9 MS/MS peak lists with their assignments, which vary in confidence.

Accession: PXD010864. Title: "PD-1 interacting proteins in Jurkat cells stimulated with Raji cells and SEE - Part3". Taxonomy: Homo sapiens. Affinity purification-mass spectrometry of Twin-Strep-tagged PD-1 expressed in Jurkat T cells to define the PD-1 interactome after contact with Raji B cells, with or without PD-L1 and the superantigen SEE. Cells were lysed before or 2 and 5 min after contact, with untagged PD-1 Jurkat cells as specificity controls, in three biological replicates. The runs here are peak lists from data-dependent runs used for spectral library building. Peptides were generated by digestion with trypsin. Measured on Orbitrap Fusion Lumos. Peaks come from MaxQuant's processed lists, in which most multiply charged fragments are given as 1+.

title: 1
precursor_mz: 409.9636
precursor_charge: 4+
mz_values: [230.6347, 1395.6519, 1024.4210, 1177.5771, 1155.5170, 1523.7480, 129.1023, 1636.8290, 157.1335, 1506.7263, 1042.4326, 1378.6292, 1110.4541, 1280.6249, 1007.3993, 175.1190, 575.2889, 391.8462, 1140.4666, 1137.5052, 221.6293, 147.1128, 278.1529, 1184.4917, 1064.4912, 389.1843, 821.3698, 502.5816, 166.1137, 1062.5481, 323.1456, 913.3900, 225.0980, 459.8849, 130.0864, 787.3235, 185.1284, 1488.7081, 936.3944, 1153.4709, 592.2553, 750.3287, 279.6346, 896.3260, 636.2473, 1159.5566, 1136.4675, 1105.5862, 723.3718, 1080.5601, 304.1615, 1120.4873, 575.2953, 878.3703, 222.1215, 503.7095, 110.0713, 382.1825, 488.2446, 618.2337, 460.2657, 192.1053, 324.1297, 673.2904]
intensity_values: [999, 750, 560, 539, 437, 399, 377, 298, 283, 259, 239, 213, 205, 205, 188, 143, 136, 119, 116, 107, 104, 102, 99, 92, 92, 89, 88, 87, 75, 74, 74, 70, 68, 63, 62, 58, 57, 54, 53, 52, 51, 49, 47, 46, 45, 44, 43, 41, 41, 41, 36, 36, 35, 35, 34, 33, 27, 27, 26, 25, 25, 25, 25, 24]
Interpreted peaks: 175.12 [y1 +R] | 166.11 [y2 2+ +R] | 460.27 [y3 +E] | 230.63 [y3 2+] | 575.29 [y4 +D] | 1280.62 [y10] | 1395.65 [y11 +D] | 1523.75 [y12 +K] | 1062.55 [b9] | 1177.58 [b10 +D] | 488.24 [b12 3+ +ER] | 221.63 [y3-H2O 2+] | 222.12 [y3-NH3 2+] | 279.63 [y4-NH3 2+] | 1378.63 [y11-NH3] | 1506.73 [y12-NH3] | 1159.56 [b10-H2O] | 1636.83 [p]
Ranked matches:
1. LKDVLLQVDDERR, carrying a calcium ion in place of two protons (+37.947 Da) at an undetermined site	90%

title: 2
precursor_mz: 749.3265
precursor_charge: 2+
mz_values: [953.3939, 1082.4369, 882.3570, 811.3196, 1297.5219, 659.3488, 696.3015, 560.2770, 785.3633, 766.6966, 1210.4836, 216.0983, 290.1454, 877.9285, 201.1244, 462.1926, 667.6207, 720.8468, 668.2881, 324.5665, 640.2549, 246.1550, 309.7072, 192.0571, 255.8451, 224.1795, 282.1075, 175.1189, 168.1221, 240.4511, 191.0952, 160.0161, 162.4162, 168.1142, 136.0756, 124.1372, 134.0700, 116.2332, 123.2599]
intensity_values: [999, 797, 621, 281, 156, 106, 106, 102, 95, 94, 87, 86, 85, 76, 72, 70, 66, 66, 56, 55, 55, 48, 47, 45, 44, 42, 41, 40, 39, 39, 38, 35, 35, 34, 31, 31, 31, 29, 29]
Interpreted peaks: 175.12 [y1 +R] | 290.15 [y2 +D] | 462.19 [y4 +GD] | 811.32 [y7 +S[Formyl]SF] | 882.36 [y8 +A] | 953.39 [y9 +A] | 1082.44 [y10 +E] | 1210.48 [y11 +Q] | 1297.52 [y12 +S] | 201.12 [b2 +LS] | 640.25 [y12-H2O 2+] | 216.10 [int(SQ)]
Ranked matches:
1. LSSQEAAS[Formyl]SFGDDR	80%
2. LSSQEAASS[Formyl]FGDDR	5%
Too few site-determining ions to place the modification firmly.

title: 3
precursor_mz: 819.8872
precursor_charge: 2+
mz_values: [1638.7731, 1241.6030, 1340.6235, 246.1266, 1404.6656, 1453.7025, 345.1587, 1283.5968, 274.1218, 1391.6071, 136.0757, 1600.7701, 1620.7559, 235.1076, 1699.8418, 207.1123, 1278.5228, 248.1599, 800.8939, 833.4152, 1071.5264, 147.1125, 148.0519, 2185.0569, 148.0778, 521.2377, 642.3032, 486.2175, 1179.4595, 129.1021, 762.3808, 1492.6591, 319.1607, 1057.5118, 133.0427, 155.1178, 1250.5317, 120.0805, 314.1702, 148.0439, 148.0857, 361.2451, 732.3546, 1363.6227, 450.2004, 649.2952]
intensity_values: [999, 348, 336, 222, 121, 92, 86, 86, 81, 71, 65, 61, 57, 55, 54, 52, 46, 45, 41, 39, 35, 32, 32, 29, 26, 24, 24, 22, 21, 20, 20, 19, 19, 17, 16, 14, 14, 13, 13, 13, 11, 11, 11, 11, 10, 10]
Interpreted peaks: 147.11 [y1 +K] | 248.16 [y2 +T] | 361.25 [y3 +L] | 1241.60 [y11] | 1404.67 [y12 +Y] | 235.11 [b2 +SF] | 1179.46 [b10] | 1278.52 [b11 +V] | 1391.61 [b12 +L] | 1492.66 [b13 +T] | 129.10 [y1-H2O] | 207.11 [a2] | 1250.53 [a11] | 1363.62 [a12] | 1638.77 [p] | 120.08 [imm. F] | 136.08 [imm. Y]
Ranked matches:
1. SFYPEEVSSMVLTK and a sodium ion in place of a proton (+21.982 Da), position not fixed by the fragments	40%

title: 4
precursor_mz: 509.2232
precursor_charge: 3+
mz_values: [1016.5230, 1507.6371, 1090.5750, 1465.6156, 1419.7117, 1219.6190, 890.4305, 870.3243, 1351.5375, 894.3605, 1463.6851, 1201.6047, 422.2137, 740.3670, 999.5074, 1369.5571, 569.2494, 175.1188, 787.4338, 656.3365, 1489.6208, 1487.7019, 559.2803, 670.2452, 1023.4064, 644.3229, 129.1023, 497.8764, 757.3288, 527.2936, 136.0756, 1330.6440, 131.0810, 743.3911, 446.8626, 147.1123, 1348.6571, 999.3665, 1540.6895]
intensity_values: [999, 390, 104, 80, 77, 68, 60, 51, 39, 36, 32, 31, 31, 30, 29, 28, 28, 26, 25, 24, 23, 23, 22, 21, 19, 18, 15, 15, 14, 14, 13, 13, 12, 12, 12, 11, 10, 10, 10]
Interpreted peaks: 175.12 [y1 +R] | 870.32 [y7] | 999.37 [y8 +E] | 1369.56 [y11 +QLE] | 527.29 [b4] | 656.34 [b5 +E] | 894.36 [b7 +AE[Cation:Ca]] | 1023.41 [b8 +E] | 1351.54 [b11 +EAQ]
Ranked matches:
1. RQLEEAEEEAQR plus a calcium ion in place of two protons (+37.947 Da), site not determined	40%

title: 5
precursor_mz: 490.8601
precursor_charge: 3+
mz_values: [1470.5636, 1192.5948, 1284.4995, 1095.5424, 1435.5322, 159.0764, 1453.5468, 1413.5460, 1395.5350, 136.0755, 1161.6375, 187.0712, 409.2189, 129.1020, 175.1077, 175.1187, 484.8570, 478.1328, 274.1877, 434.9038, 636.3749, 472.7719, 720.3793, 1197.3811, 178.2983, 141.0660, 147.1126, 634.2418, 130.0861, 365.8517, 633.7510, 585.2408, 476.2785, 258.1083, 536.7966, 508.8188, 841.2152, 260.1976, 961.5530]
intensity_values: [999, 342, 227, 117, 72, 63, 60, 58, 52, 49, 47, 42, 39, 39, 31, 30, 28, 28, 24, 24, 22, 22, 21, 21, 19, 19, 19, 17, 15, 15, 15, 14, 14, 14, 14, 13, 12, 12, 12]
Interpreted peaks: 175.12 [y1 +R] | 274.19 [y2 +V] | 585.24 [y9 2+] | 1284.50 [y10 +D] | 1413.55 [y11 +E] | 187.07 [b2 +GE] | 841.22 [b7] | 1197.38 [b10 +NLE] | 633.75 [y10-H2O 2+] | 634.24 [y10-NH3 2+] | 1395.54 [y11-H2O] | 159.08 [a2] | 484.86 [p-H2O 3+] | 1470.56 [p]
Ranked matches:
1. GEDEEENNLEVR, carrying a calcium ion in place of two protons (+37.947 Da) at an undetermined site	90%

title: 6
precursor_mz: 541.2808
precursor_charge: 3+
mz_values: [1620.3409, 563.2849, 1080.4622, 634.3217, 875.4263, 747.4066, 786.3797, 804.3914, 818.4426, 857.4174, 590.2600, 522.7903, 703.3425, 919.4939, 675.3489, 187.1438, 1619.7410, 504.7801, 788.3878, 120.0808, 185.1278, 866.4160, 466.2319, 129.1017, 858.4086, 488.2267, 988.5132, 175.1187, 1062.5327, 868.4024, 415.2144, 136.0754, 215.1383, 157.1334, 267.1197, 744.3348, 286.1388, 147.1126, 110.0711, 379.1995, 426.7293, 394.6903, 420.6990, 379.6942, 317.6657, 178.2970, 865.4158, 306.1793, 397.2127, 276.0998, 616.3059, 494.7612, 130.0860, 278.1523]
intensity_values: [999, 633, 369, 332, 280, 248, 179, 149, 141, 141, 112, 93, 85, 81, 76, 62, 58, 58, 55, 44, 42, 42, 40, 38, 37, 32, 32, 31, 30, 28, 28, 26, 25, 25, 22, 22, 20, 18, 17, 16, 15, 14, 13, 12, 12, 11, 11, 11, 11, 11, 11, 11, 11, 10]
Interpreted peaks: 147.11 [y1 +K] | 278.15 [y2 +M] | 379.20 [y3 +T] | 466.23 [y4 +S] | 563.28 [y5 +P] | 634.32 [y6 +A] | 317.67 [y6 2+] | 747.41 [y7 +L] | 818.44 [y8 +A] | 919.49 [y9 +T] | 276.10 [b2 +M[Oxidation]Q] | 590.26 [b4 +K[Carbamidomethyl]E] | 703.34 [b5 +I] | 804.39 [b6 +T] | 875.43 [b7 +A] | 988.51 [b8 +L] | 494.76 [b8 2+] | 129.10 [y1-H2O] | 130.09 [y1-NH3] | 616.31 [y6-H2O] | 786.38 [b6-H2O] | 857.42 [b7-H2O] | 858.41 [b7-NH3] | 675.35 [a5] | 157.13 [int(AL-CO)] | 185.13 [int(AL)] | 187.14 [int(IT-CO)] | 215.14 [int(IT)] | 286.14 [int(PST)]
Ranked matches:
1. M[Oxidation]QK[Carbamidomethyl]EITALAPSTMK	40%
2. M[Oxidation]QKE[Carbamidomethyl]ITALAPSTMK	30%
3. [Carbamidomethyl]-M[Oxidation]QKEITALAPSTMK	10%
Too few site-determining ions to place the modification firmly.

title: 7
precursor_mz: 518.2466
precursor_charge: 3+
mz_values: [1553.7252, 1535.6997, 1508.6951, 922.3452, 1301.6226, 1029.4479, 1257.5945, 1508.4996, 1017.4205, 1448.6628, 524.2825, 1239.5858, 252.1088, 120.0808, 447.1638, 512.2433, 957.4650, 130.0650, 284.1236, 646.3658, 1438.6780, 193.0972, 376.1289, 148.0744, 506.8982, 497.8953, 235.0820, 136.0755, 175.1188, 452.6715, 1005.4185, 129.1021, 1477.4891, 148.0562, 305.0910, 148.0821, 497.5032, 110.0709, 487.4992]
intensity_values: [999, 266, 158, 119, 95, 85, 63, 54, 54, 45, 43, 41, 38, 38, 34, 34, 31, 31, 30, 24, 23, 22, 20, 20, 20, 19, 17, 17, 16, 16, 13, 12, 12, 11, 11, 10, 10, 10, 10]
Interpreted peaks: 175.12 [y1 +R] | 524.28 [y4 +TTF] | 1301.62 [y11] | 1438.68 [y12 +H] | 252.11 [b2 +NH] | 1029.45 [b9] | 235.08 [b2-NH3] | 512.24 [p-H2O 3+] | 110.07 [imm. H] | 120.08 [imm. F]
Ranked matches:
1. NHPGLLLMDTTFR plus a calcium ion in place of two protons (+37.947 Da), site not determined	40%

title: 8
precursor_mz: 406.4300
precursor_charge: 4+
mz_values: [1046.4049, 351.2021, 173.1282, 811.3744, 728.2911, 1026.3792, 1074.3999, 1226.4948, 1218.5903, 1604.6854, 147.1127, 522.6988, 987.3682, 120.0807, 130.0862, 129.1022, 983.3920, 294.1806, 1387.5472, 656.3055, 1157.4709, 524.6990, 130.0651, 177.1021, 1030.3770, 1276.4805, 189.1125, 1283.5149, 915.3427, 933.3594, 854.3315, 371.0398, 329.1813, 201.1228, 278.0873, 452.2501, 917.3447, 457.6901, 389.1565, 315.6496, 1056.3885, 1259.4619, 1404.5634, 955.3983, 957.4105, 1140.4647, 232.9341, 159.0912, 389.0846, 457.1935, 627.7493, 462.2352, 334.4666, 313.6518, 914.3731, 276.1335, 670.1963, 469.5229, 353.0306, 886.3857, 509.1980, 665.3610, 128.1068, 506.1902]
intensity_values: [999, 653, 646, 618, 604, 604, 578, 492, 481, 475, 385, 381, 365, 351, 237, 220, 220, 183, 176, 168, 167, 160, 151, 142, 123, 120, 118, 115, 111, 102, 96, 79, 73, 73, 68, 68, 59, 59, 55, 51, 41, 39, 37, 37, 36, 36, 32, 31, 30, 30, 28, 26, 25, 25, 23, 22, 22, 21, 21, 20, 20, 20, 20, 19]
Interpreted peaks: 147.11 [y1 +K] | 294.18 [y2 +F] | 351.20 [y3 +G] | 452.25 [y4 +T] | 524.70 [y8 2+] | 201.12 [b2 +SI] | 329.18 [b3 +Q] | 728.29 [b6 +FVD[Cation:Ca]] | 914.37 [b7 +W] | 1074.40 [b8 +C[Carbamidomethyl]] | 129.10 [y1-H2O] | 130.09 [y1-NH3] | 1030.38 [y8-H2O] | 1404.56 [y11-H2O] | 1056.39 [b8-H2O] | 173.13 [a2] | 1046.40 [a8] | 120.08 [imm. F] | 159.09 [imm. W]
Ranked matches:
1. SIQFVDWC[Carbamidomethyl]PTGFK and a calcium ion in place of two protons (+37.947 Da), position not fixed by the fragments	90%

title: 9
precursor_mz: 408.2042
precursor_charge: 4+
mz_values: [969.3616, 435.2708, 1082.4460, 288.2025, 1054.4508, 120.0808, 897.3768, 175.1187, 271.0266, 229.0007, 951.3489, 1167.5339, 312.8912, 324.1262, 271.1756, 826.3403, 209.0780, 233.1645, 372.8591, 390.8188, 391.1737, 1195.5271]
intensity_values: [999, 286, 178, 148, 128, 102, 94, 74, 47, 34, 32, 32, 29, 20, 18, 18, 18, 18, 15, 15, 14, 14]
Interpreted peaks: 175.12 [y1 +R] | 288.20 [y2 +L] | 435.27 [y3 +F] | 969.36 [b9] | 1082.45 [b10 +L] | 1195.53 [b11 +L] | 271.18 [y2-NH3] | 951.35 [b9-H2O] | 1054.45 [a10] | 1167.53 [a11] | 120.08 [imm. F]
Ranked matches:
1. IGSFGPQEDLLFLR with a calcium ion in place of two protons (+37.947 Da) (unlocalised)	40%